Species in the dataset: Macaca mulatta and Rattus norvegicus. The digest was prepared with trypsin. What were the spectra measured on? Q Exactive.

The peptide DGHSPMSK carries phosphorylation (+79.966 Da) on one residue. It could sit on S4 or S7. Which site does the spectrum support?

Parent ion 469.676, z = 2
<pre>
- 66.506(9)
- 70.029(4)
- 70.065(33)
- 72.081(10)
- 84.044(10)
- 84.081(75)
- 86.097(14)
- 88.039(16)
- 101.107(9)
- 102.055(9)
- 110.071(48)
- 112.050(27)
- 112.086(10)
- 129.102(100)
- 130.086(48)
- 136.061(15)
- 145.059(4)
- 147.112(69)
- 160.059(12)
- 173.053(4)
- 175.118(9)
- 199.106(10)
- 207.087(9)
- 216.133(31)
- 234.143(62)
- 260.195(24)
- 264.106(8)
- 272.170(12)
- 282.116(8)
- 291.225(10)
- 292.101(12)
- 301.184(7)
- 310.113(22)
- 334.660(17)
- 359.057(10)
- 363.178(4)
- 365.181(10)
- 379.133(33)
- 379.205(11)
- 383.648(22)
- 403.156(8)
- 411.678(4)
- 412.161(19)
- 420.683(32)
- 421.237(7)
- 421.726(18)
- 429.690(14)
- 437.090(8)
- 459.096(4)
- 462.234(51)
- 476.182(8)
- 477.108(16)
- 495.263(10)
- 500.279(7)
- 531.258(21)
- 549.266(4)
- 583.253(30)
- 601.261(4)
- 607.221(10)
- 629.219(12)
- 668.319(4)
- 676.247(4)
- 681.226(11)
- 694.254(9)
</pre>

S4 accounts for y2 at 234.143, y4 at 462.234 and b4 at 477.108, which S7 cannot do. The modified residue is S4: DGHS(+79.97)PMSK.

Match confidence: 0.99
Labelled peaks:
  147.112 y1
  234.143 y2
  365.181 y3
  462.234 y4
  383.648 y6^2
  412.161 y7^2
  173.053 b2
  310.113 b3
  477.108 b4
  129.102 y1-18
  130.086 y1-17
  216.133 y2-18
  531.258 y5-98
  668.319 y6-98
  334.660 y6-98^2
  403.156 y7-18^2
  292.101 b3-18
  379.133 b4-98
  459.096 b4-18
  476.182 b5-98
  607.221 b6-98
  694.254 b7-98
  88.039 a1
  145.059 a2
  282.116 a3
  420.683 parent-98^2
  70.065 P immonium
  84.081 K-17 immonium
  101.107 K immonium
  110.071 H immonium